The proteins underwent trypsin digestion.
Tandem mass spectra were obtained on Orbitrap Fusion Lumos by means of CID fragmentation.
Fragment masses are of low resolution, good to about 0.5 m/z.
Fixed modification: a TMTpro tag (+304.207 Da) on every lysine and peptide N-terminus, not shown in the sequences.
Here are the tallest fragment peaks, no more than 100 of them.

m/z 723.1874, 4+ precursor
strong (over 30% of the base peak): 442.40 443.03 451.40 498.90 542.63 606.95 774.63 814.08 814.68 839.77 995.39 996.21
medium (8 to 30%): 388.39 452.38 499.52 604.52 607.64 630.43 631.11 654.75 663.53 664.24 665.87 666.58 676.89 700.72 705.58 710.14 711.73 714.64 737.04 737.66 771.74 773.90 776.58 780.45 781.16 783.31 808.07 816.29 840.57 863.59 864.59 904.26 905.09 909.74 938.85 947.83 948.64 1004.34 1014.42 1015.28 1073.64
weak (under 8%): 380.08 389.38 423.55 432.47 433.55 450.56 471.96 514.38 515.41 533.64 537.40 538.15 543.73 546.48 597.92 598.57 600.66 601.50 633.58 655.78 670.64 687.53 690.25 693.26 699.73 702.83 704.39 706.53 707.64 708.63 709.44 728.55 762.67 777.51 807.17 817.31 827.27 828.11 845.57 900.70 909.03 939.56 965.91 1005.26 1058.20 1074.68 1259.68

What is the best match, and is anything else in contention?
SLVTASPLWASFLESLKK, probability 99%

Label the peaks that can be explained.
y1 451.40; y2^2 442.40; y3^2 498.90; y4^2 542.63; y6^2 663.53; y7^2 737.04; y8^2 780.45; y9^2 816.29; y10^2 909.03; y12^2 1014.42; b3 604.52; b5 776.58; b6 863.59; b8 1073.64; b9 1259.68; b9^2 630.43; b10^2 665.87; b11^2 709.44; b12^2 783.31; b13^2 839.77; b14^2 904.26; b15^2 947.83; b16^2 1004.34; b4-H2O 687.53; b6-H2O 845.57; b12-H2O^2 773.90; b16-H2O^2 995.39; b4 or y13^3 705.58; y1 13C 452.38; b5 13C 777.51; b6 13C 864.59; b8 13C 1074.68